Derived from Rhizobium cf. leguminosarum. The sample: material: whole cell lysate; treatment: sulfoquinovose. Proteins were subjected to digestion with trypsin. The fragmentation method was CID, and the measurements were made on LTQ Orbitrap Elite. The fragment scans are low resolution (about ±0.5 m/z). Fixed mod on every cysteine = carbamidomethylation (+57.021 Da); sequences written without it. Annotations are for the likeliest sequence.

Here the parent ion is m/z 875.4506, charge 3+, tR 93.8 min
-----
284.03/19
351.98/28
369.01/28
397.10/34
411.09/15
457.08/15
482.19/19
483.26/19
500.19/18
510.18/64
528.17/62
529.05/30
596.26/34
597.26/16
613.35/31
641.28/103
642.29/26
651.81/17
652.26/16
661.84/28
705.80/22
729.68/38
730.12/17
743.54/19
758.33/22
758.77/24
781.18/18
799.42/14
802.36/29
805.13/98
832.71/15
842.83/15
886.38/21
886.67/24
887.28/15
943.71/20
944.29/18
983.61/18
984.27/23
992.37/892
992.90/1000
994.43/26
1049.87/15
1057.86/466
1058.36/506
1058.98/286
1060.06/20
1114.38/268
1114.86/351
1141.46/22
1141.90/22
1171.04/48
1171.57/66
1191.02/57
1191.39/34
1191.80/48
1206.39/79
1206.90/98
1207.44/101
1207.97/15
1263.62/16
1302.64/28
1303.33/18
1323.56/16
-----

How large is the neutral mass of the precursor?
Multiplying (m/z − 1.00728) by 3 gives a neutral mass of 2623.330 Da.

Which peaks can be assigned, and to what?
y12 1302.64
y13²⁺ +R 729.68
y16²⁺ +QQG 886.38
y18²⁺ +PD 992.90
y19²⁺ +M 1058.36
y19³⁺ 705.80
y20²⁺ +L 1114.86
y21²⁺ +L 1171.04
y22²⁺ +A 1206.90
y22³⁺ 805.13
b4 397.10
b5 +L 510.18
b6 +M 641.28
b21²⁺ 1141.46
b22²⁺ +V 1191.02
a6 613.35
b6 isotope 642.29

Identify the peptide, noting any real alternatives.
VLALLMPDQQGRPDEADFGDIVPK (confidence 99%)

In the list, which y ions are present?
y12, y13, y16, y18, y19, y20, y21 and y22.

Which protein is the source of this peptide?
Nucleotidyltransferase family protein (ELI03_33375, A0A4Q8XRY5, Rhizobium leguminosarum), residues 335 to 358; the same sequence is also encoded elsewhere (other genes: 1).

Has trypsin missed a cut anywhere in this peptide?
No.

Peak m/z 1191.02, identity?
m/z 1191.02 corresponds to b22²⁺, i.e. the first 22 residues (VLALLMPDQQGRPDEADFGDIV), charge 2+.